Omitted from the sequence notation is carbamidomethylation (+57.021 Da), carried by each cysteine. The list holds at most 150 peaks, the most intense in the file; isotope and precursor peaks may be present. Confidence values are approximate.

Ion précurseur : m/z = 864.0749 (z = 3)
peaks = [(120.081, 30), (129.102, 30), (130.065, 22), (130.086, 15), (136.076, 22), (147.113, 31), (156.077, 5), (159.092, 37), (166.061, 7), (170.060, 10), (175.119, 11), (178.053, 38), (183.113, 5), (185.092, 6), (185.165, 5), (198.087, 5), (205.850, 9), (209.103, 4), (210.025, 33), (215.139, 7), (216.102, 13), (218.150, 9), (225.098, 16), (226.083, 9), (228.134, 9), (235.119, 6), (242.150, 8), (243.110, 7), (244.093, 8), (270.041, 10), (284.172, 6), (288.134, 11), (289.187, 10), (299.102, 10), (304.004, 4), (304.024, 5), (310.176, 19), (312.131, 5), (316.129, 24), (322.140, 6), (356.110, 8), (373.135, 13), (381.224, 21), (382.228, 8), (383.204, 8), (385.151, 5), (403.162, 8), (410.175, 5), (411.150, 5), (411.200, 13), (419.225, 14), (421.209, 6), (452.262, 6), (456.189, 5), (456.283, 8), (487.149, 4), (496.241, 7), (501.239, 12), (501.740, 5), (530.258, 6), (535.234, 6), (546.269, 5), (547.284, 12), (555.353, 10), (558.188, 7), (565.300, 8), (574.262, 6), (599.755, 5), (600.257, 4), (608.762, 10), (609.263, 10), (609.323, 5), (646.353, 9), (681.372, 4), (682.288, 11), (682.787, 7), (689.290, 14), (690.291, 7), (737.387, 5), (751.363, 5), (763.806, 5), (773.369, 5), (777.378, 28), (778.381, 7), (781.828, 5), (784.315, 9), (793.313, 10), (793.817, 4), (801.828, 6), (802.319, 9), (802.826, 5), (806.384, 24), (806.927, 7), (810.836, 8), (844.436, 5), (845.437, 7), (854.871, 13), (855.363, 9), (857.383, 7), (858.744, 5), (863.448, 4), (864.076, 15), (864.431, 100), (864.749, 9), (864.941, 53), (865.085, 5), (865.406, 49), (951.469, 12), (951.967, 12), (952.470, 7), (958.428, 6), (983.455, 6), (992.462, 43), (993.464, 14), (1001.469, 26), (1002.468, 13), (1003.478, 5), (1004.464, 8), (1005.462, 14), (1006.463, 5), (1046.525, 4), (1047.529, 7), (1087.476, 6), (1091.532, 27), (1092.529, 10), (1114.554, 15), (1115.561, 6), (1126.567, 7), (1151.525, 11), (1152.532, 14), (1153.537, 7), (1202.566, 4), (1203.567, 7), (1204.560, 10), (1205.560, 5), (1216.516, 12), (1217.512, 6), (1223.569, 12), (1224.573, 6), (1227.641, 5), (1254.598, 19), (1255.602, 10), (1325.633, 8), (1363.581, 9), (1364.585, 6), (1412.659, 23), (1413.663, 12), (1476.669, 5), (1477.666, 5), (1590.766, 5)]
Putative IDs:
1. TTAHYDPATEEFIIHSPDFEAAK	99%
Molecular formula: C117H168N28O39
Theoretical neutral mass: 2589.2023 Da
Error: +0.2 ppm
Share of listed intensity explained: 31%
Backbone bonds with an ion: 15 of 22
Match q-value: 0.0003
From protein: Peroxisomal acyl-coenzyme A oxidase 3 (ACOX3, O15254)
Protein's organism: Homo sapiens
Stretches of unproven order: T1-H4, P7-A8, H15-S16, P17-D18, F19-E20
Peak annotations: 147.11 [y(1)] | 218.15 [y(2)] | 289.19 [y(3)] | 565.30 [y(5)] | 777.38 [y(7)] | 1001.47 [y(9)] | 501.24 [y(9)++] | 1114.55 [y(10)] | 1227.64 [y(11)] | 951.47 [y(17)++] | 411.20 [b(4)] | 574.26 [b(5)] | 689.29 [b(6)] | 857.38 [b(8)] | 958.43 [b(9)] | 1087.48 [b(10)] | 1216.52 [b(11)] | 608.76 [b(11)++] | 1363.58 [b(12)] | 682.29 [b(12)++] | 1476.67 [b(13)] | 1151.53 [b(20)++] | 129.10 [y(1)-H2O] | 130.09 [y(1)-NH3] | 547.28 [y(5)-H2O] | 983.46 [y(9)-H2O] | 185.09 [b(2)-H2O] | 535.23 [b(10)-H2O++] | 599.76 [b(11)-H2O++] | 1004.46 [b(18)-H2O++] | 383.20 [a(4)] | 546.27 [a(5)] | 864.08 [precursor+++] | 120.08 [imm(F)] | 136.08 [imm(Y)] | 501.74 [y(9)++ iso1] | 600.26 [b(11)-H2O++ iso1] | 609.26 [b(11)++ iso1] | 682.79 [b(12)++ iso1] | 690.29 [b(6) iso1] | 778.38 [y(7) iso1] | 951.97 [y(17)++ iso1] | 952.47 [y(17)++ iso2] | 1002.47 [y(9) iso1] | 1003.48 [y(9) iso2] | 1115.56 [y(10) iso1] | 1217.51 [b(11) iso1] | 1364.59 [b(12) iso1] | 1477.67 [b(13) iso1]

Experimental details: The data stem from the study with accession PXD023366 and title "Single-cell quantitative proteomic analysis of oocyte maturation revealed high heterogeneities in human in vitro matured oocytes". Sample: Homo sapiens. Sample details: material: oocyte (single cell); time: germinal vesicle stage; treatment: none (immature). Digestion: trypsin. Instrument: Q Exactive HF, HCD.